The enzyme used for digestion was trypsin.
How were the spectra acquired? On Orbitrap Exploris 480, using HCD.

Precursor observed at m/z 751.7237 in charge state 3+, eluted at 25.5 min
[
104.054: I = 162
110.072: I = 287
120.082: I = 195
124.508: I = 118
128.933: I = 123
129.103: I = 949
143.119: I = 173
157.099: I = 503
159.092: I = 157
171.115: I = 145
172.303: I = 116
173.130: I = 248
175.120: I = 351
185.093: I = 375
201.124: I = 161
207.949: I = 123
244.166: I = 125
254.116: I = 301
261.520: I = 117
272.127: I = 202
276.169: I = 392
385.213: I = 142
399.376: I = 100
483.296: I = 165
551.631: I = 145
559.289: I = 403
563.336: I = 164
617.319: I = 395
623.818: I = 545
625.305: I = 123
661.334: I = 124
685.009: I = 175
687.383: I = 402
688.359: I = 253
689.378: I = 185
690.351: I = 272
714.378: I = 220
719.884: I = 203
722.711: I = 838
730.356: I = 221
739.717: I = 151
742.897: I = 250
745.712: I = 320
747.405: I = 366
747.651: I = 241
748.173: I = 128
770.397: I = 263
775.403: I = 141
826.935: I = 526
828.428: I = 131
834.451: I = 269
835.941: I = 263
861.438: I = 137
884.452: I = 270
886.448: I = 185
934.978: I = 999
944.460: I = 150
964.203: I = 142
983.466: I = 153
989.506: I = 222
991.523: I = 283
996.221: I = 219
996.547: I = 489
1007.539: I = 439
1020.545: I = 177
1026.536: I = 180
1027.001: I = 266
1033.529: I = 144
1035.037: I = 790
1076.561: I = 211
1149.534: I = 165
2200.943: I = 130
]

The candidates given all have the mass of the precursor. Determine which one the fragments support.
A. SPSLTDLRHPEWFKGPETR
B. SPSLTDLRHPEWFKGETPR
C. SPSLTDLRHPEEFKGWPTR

A = SPSLTDLRHPEWFKGPETR.

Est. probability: 99%
Peak assignments: Imm-H at 110.072; Imm-F at 120.082; a2+ at 157.099; Imm-W at 159.092; int(SL-CO) at 173.130; y1+ at 175.120; b2+ at 185.093; int(SL) at 201.124; b3-H2O+ at 254.116; b3+ at 272.127; y2+ at 276.169; b4+ at 385.213; y5+ at 559.289; b11++ at 617.319; y10++ at 623.818; y6+ at 687.383; b7+ at 714.378; y18+++ at 722.711; prec-H2O+++ at 745.712; y12++ at 770.397; y13++ at 826.935; y7+ at 834.451; y14++ at 884.452; y15++ at 934.978; b17++ at 989.506; y16++ at 991.523; b9+ at 1007.539; y8+ at 1020.545; y17-NH3++ at 1026.536; y17++ at 1035.037